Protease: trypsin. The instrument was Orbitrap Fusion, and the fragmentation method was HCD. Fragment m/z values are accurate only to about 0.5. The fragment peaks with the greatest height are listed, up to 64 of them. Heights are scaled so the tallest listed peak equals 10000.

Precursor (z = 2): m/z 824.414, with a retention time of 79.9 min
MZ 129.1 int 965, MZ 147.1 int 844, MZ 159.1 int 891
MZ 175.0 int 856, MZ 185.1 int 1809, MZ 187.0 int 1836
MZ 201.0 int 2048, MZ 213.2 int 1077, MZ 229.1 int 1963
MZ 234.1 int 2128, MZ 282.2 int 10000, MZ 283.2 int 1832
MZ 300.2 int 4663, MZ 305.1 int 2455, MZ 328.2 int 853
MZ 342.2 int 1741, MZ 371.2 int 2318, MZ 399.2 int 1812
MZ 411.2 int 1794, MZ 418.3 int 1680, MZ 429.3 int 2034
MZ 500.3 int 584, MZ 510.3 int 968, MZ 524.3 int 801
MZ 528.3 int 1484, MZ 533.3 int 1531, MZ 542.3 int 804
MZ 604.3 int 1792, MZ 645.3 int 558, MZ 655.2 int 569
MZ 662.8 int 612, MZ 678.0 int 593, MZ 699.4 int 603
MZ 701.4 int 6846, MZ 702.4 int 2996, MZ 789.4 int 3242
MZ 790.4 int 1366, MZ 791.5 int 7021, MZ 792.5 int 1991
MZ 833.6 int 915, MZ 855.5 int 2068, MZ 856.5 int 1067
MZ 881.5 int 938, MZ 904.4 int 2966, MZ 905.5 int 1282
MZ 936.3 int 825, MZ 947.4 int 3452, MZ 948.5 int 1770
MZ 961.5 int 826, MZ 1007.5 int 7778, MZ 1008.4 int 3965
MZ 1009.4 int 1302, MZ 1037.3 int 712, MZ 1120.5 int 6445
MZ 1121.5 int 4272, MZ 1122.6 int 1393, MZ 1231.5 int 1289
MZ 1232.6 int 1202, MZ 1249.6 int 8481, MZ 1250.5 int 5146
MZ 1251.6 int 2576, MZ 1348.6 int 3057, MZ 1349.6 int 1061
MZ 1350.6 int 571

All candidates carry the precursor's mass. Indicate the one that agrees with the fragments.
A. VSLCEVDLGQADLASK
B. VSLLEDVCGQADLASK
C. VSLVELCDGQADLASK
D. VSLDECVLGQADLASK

Choose C, VSLVELCDGQADLASK.

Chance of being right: 0.99
Peak identities:
  147.1 y(1)
  234.1 y(2)
  305.1 y(3)
  418.3 y(4)
  533.3 y(5)
  604.3 y(6)
  789.4 y(8)
  904.4 y(9)
  1007.5 y(10)
  1120.5 y(11)
  1249.6 y(12)
  1348.6 y(13)
  187.0 b(2)
  300.2 b(3)
  399.2 b(4)
  528.3 b(5)
  129.1 y(1)-H2O
  1231.5 y(12)-H2O
  282.2 b(3)-H2O
  510.3 b(5)-H2O
  159.1 a(2)
  371.2 a(4)
  500.3 a(5)
  790.4 y(8) isotope
  905.5 y(9) isotope
  1008.4 y(10) isotope
  1121.5 y(11) isotope
  1250.5 y(12) isotope
  1349.6 y(13) isotope